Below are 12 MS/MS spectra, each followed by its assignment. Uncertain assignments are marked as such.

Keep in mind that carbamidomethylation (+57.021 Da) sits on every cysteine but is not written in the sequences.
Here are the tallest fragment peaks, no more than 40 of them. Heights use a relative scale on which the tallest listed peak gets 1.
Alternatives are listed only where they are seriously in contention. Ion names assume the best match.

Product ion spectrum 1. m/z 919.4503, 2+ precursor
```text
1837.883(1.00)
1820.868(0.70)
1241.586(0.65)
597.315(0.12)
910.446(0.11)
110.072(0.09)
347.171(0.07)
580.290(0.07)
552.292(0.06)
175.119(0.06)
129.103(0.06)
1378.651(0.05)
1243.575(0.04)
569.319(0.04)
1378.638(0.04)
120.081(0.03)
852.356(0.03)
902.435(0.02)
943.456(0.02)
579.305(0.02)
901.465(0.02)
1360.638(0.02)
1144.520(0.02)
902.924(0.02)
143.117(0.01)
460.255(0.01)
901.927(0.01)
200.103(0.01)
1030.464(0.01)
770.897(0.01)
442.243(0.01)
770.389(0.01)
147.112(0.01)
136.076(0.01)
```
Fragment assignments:
- y1, 175.119
- y8, 943.456
- y12, 1241.586
- y13, 1378.651
- b2, 200.103
- b3, 347.171
- b4, 460.255
- b5, 597.315
- y13-H2O, 1360.638
- b4-H2O, 442.243
- b5-H2O, 579.305
- b5-NH3, 580.290
- a5, 569.319
- prec-H2O(2+), 910.446
- prec, 1837.883
- H immonium, 110.072
- F immonium, 120.081
Best match: QAFLHPGGSPNQLSNDR
Estimated confidence: probable

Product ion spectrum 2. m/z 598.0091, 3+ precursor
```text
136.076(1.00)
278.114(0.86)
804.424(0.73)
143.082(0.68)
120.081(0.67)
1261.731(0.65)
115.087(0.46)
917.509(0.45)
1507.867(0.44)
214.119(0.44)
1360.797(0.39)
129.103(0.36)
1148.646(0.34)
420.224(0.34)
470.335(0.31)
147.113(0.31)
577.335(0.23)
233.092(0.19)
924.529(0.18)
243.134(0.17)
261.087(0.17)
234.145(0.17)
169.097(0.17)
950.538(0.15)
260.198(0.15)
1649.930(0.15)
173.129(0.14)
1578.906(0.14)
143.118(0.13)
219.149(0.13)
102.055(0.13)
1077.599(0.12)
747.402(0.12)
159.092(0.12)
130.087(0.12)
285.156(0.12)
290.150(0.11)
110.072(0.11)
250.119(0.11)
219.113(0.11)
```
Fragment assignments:
- y1, 147.113
- y2, 260.198
- y4, 470.335
- y9, 1077.599
- y10, 1148.646
- y11, 1261.731
- y12, 1360.797
- y13, 1507.867
- y14, 1578.906
- y15, 1649.930
- b2, 143.082
- b3, 214.119
- b4, 285.156
- y1-H2O, 129.103
- y1-NH3, 130.087
- a2, 115.087
- int AF, 219.113
- int AAF, 290.150
- E immonium, 102.055
- H immonium, 110.072
- F immonium, 120.081
Best match: AAAAFVLANEHNIPLLK
Estimated confidence: secure

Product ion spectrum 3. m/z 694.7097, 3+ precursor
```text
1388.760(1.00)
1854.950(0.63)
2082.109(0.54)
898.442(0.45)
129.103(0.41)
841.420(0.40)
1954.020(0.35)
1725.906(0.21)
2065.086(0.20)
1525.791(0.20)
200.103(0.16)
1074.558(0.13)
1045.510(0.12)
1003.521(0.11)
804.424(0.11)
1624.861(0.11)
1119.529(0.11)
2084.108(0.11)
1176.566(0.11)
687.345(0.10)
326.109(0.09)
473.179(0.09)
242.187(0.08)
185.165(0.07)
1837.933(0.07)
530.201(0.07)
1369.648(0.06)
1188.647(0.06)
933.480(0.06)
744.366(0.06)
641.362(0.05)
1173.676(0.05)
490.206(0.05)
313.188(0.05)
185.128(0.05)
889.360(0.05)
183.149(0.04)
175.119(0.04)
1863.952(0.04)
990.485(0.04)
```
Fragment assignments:
- y1, 175.119
- y13, 1525.791
- y14, 1624.861
- y15, 1725.906
- y16, 1854.950
- y17, 1954.020
- y14-NH3(2+), 804.424
- y16-NH3, 1837.933
- prec, 2082.109
Best match: KVETVSTLEMHVATQRPR
Estimated confidence: probable

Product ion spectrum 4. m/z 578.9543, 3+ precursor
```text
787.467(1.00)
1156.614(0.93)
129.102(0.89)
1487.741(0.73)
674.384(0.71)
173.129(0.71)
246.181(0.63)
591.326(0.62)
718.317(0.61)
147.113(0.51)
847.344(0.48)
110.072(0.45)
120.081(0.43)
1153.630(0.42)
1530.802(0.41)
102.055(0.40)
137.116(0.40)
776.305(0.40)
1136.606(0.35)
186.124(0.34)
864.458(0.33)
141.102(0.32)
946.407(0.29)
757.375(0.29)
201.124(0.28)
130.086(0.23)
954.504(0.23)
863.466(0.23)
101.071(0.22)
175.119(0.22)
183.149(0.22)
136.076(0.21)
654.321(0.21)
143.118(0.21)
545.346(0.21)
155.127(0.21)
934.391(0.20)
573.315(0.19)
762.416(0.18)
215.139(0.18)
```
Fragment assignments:
- y1, 175.119
- y6, 718.317
- y8, 934.391
- b6, 591.326
- y6-CH4SO, 654.321
- b6-H2O, 573.315
- E immonium, 102.055
- H immonium, 110.072
Best match: HAAPTLPISEPSDM(+15.99)PR
Estimated confidence: probable

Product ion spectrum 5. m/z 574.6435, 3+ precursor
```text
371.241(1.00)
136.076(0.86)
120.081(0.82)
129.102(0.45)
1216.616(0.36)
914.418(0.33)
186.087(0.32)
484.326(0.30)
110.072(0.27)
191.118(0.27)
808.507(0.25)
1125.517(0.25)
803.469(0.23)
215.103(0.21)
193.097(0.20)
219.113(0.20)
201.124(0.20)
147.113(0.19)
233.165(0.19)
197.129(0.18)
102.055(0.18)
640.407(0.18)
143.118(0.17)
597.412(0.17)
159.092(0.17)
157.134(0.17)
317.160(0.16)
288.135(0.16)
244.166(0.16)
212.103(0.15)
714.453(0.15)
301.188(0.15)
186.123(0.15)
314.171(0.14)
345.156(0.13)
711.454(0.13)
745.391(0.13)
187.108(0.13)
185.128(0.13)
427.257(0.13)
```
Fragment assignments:
- y3, 371.241
- y3(2+), 186.123
- y4, 484.326
- y5, 597.412
- y6, 711.454
- y7, 808.507
- b7, 914.418
- b9, 1125.517
- a2, 233.165
- E immonium, 102.055
- H immonium, 110.072
- F immonium, 120.081
Best match: FINHLCEPNLIPVR
Estimated confidence: probable

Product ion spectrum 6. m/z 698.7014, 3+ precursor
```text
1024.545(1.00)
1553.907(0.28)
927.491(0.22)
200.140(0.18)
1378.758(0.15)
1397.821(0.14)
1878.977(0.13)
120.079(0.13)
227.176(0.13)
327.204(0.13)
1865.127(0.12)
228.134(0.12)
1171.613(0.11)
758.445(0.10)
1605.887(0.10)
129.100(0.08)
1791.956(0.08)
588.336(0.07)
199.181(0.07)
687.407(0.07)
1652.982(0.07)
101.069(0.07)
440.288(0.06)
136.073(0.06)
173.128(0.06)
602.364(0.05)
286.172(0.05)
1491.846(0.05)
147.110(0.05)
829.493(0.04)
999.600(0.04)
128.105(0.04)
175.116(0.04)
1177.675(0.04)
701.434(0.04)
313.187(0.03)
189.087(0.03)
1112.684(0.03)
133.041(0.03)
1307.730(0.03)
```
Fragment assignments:
- y1, 147.110
- y6, 588.336
- y7, 687.407
- y8, 758.445
- b3, 313.187
- a1, 101.069
- F immonium, 120.079
Best match: QLAQFSSVTTCLAVGGLDVK
Estimated confidence: probable

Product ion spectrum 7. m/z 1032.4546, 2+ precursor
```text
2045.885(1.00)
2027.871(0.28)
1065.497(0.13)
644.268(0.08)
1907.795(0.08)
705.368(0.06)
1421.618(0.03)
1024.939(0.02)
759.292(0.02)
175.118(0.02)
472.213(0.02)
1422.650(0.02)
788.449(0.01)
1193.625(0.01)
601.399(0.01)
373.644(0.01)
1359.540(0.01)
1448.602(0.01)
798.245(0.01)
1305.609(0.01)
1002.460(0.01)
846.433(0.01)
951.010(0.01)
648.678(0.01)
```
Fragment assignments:
- y1, 175.118
- y7, 705.368
- y12, 1305.609
- b4, 472.213
- b6, 644.268
- b7, 759.292
- b12, 1359.540
Best match: GREEGDDAEERDGGYVGPR
Estimated confidence: probable

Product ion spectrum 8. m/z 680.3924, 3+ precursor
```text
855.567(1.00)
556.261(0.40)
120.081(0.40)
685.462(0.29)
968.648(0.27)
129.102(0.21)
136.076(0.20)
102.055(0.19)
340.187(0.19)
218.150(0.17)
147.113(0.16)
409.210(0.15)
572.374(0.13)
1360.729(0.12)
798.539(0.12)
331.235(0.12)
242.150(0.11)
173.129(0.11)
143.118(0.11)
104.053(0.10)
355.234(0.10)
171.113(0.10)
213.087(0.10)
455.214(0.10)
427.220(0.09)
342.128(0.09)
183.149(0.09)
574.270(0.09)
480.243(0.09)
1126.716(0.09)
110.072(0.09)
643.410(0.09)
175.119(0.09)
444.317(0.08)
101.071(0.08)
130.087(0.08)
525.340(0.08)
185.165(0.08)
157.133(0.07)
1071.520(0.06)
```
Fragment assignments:
- y1, 147.113
- y2, 218.150
- y3, 331.235
- y4, 444.317
- y5, 572.374
- y6, 685.462
- y7, 798.539
- y8, 855.567
- y9, 968.648
- y11, 1126.716
- b5, 574.270
- b10, 1071.520
- y1-H2O, 129.102
- y1-NH3, 130.087
- b2-H2O, 213.087
- b3-H2O, 342.128
- b4-H2O, 455.214
- b5-H2O, 556.261
- a1, 102.055
- int IG-CO, 143.118
- int IG, 171.113
- int LQ, 242.150
- int PLE, 340.187
- int ILQ, 355.234
- int PLES, 427.220
- Q immonium, 101.071
Best match: ETELTPLESAIGILQLIAK
Estimated confidence: secure

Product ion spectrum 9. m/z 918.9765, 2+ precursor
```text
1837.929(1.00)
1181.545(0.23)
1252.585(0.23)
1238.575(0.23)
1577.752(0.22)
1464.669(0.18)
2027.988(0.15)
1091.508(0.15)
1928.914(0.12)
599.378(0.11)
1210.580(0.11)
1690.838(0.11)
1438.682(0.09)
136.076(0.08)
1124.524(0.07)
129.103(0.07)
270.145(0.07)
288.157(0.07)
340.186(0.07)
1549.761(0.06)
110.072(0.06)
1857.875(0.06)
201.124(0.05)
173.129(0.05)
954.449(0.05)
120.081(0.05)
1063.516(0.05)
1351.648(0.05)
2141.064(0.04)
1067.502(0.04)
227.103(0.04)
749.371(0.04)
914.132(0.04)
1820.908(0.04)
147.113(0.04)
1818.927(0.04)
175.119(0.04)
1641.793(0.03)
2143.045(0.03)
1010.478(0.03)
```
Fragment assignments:
- y1, 147.113
- y5, 599.378
- b7, 954.449
- b8, 1091.508
- b9, 1238.575
- b11, 1464.669
- b12, 1577.752
- b13, 1690.838
- y1-H2O, 129.103
- a8, 1063.516
- a9, 1210.580
- a12, 1549.761
- int PEL, 340.186
- H immonium, 110.072
- F immonium, 120.081
- Y immonium, 136.076
Best match: VREWYGYHFPELIK
Estimated confidence: probable

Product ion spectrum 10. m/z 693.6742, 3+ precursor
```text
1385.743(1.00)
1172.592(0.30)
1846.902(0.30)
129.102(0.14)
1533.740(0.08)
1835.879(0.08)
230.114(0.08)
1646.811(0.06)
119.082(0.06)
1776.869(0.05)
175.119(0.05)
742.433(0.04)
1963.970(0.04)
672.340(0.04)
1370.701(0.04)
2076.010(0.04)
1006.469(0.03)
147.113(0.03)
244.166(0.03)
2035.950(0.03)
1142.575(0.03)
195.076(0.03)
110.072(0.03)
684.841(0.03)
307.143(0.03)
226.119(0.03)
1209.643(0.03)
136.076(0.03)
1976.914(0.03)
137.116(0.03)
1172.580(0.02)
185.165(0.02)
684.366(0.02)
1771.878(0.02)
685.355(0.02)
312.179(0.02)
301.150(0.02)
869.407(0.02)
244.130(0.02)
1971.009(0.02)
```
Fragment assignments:
- y1, 175.119
- y15, 1835.879
- y16, 1963.970
- b2, 244.130
- y15-CH4SO, 1771.878
- b2-H2O, 226.119
- prec-CH4SO(3+), 672.340
- Y immonium, 136.076
Best match: DKEAEKPKPDEYDM(+15.99)IVR
Estimated confidence: uncertain

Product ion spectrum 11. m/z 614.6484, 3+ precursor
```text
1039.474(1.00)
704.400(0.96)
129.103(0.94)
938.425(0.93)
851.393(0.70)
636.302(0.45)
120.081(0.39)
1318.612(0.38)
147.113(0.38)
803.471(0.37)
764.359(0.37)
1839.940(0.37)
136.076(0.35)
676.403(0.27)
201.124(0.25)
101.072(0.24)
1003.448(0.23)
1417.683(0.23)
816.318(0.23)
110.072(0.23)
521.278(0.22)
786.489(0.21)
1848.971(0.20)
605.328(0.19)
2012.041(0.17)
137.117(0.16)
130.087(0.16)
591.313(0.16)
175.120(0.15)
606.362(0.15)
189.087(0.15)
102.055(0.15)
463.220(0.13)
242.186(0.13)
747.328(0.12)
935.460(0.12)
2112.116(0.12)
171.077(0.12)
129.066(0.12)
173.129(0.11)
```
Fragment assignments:
- y1, 147.113
- y4, 521.278
- y5, 636.302
- y6, 764.359
- y7, 851.393
- y8, 938.425
- y9, 1039.474
- b2, 242.186
- b5, 605.328
- b6, 704.400
- b7, 803.471
- y1-H2O, 129.103
- y1-NH3, 130.087
- y6-NH3, 747.328
- a6, 676.403
- int TS-H2O, 171.077
- int VT-CO, 173.129
- int TS, 189.087
- int VT, 201.124
- int ESFV, 463.220
- Q immonium, 101.072
- E immonium, 102.055
- F immonium, 120.081
Best match: LKESFVVTSSQDCTIK
Estimated confidence: secure

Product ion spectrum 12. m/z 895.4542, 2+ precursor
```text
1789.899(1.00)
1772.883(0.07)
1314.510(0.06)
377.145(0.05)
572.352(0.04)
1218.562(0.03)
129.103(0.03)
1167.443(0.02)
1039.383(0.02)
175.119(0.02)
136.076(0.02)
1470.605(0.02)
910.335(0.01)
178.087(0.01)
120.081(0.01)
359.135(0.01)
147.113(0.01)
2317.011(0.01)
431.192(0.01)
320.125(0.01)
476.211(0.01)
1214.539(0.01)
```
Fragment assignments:
- y1, 175.119
- y5, 572.352
- b10, 1218.562
- prec, 1789.899
- Y immonium, 136.076
Best match: RGPCIIYNEDNGIIR
Estimated confidence: uncertain

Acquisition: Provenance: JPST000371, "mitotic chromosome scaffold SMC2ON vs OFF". Derived from Gallus gallus. The proteins were cleaved with trypsin. Instrument: LTQ Orbitrap Velos.